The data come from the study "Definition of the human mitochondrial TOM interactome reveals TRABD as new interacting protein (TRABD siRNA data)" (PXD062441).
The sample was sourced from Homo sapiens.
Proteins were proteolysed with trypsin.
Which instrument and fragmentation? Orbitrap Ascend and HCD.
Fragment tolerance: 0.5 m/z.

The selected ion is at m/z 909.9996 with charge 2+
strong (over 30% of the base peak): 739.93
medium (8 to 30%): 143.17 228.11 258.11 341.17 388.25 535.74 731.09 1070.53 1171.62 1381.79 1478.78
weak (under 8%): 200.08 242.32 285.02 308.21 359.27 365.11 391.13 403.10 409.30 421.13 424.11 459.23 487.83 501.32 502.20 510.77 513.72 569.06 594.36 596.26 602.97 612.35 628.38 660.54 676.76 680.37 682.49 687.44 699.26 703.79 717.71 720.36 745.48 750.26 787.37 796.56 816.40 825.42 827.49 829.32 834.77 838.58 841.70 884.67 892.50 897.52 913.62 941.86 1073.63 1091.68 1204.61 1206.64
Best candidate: [Carbamidomethyl]-LGLPPLTPEQQEALQK (0.80) / none of these (0.20)
Peak annotations:
143.17 a1
200.08 a2
228.11 b2
258.11 y2-NH3
341.17 b3
388.25 y3
459.23 y4
535.74 y9^2
731.09 y13-H2O^2
739.93 y13^2
796.56 y14^2
827.49 y7-NH3
1070.53 y9
1171.62 y10
1381.79 y12
1478.78 y13